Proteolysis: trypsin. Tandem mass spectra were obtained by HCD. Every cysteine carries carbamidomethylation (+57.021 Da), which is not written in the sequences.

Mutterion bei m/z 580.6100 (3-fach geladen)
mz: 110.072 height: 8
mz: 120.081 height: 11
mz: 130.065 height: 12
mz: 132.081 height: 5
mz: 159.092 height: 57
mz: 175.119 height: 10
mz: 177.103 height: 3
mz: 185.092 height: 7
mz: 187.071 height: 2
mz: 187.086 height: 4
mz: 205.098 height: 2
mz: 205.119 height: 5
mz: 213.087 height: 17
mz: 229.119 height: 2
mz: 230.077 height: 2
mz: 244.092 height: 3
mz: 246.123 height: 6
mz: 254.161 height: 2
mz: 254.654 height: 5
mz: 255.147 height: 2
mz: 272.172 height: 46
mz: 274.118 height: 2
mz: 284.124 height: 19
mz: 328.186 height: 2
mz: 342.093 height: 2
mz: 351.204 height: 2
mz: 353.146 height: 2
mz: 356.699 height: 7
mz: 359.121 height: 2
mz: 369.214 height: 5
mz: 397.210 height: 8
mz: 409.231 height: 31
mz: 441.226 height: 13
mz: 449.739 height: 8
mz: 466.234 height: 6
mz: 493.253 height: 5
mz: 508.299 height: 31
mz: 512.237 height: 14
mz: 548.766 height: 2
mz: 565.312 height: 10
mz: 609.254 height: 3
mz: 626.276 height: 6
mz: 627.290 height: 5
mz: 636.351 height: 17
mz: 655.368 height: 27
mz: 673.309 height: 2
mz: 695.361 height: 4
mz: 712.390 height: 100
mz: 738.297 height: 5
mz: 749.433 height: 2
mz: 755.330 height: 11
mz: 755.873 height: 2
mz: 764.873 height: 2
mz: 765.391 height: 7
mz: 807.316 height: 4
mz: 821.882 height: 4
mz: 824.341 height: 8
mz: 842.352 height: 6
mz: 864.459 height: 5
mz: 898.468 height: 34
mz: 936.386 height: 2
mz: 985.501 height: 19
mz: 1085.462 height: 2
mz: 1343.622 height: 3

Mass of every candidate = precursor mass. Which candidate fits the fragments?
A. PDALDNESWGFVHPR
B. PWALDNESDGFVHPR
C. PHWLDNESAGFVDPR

A

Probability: 99%
Peak labels: 110.072 Imm-H; 120.081 Imm-F; 159.092 Imm-W; 175.119 y(1); 177.103 int GF-CO; 185.092 a(2); 187.071 int DA; 205.098 int GF; 205.119 y(3)++; 213.087 b(2); 229.119 int LD; 230.077 int DN; 244.092 int NE; 246.123 int SW-CO; 254.161 y(2)-H2O; 254.654 y(4)++; 255.147 y(2)-NH3; 272.172 y(2); 274.118 int SW; 284.124 b(3); 328.186 y(5)++; 356.699 y(6)++; 359.121 int DNE; 369.214 a(4); 397.210 b(4); 409.231 y(3); 441.226 y(7)-NH3++; 449.739 y(7)++; 493.253 y(8)++; 508.299 y(4); 512.237 b(5); 548.766 y(9)-H2O++; 609.254 b(6)-NH3; 626.276 b(6); 655.368 y(5); 695.361 y(6)-NH3; 712.390 y(6); 738.297 b(7)-NH3; 755.330 b(7); 821.882 y(14)++; 824.341 b(8)-H2O; 842.352 b(8); 898.468 y(7); 985.501 y(8); 1085.462 b(10); 1343.622 y(11)